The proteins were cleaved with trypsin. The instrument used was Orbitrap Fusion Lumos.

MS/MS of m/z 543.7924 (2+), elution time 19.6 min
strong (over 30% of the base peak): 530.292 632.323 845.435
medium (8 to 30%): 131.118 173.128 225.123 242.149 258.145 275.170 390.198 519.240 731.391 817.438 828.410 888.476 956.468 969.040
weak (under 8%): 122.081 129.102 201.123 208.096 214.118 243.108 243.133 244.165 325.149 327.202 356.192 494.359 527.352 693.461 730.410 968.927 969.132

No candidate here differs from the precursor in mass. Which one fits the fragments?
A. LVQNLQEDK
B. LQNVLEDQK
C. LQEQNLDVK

B, peptide LQNVLEDQK.

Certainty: 99%
Annotation: y1-H2O = 129.102 | int(NV) = 214.118 | b2-NH3 = 225.123 | b2 = 242.149 | int(QN) = 243.108 | int(LE) = 243.133 | y2-NH3 = 258.145 | y2 = 275.170 | int(NVL) = 327.202 | b3 = 356.192 | y3 = 390.198 | y4 = 519.240 | y5 = 632.323 | y6 = 731.391 | y7-NH3 = 828.410 | y7 = 845.435 | y8-NH3 = 956.468